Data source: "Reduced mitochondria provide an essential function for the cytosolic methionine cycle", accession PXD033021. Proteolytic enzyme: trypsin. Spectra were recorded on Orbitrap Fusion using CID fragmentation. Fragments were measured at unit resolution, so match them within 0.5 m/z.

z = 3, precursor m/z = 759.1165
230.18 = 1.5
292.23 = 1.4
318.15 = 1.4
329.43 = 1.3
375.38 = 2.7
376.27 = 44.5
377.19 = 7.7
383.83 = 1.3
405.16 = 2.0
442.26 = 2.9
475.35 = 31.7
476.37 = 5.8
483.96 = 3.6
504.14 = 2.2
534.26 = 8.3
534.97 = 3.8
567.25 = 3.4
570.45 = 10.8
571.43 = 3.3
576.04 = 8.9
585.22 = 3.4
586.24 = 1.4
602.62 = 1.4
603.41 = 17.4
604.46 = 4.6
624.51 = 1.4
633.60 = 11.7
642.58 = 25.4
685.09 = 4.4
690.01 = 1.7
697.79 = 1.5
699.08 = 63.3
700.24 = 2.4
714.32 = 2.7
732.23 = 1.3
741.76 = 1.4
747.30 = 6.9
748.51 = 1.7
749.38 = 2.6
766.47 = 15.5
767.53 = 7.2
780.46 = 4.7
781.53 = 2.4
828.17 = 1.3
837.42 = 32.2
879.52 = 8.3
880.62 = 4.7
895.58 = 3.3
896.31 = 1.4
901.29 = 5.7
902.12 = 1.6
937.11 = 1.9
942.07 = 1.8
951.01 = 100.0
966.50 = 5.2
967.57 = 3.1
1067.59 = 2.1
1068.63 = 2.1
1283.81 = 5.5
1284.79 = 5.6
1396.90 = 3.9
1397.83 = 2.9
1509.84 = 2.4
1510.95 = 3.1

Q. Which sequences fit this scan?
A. [+229.1629]-VIQPIDATTDIIYQVK[+229.1629]
Estimated confidence: 0.99

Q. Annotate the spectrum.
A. y1 376.27 | y1 13C 377.19 | b2 442.26 | y2 475.35 | y2 13C 476.37 | b8^2+ 534.26 | b3 570.45 | b3 13C 571.43 | b9-H2O^2+ 576.04 | y3 603.41 | y3 13C 604.46 | b10-H2O^2+ 633.60 | b10^2+ 642.58 | b11^2+ 699.08 | y4-NH3 749.38 | y4 766.47 | y4 13C 767.53 | b5 780.46 | b5 13C 781.53 | b13^2+ 837.42 | y5 879.52 | y5 13C 880.62 | b6 895.58 | b15^2+ 951.01 | b7 966.50 | b7 13C 967.57 | b8 1067.59 | b10 1283.81 | b11 1396.90 | b11 13C 1397.83 | b12 1509.84

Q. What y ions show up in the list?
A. y1, y2, y3, y4 and y5.

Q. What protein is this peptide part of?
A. START domain-containing protein (PAPYR_6542, A0ABQ8UKN4), residues 80 to 95.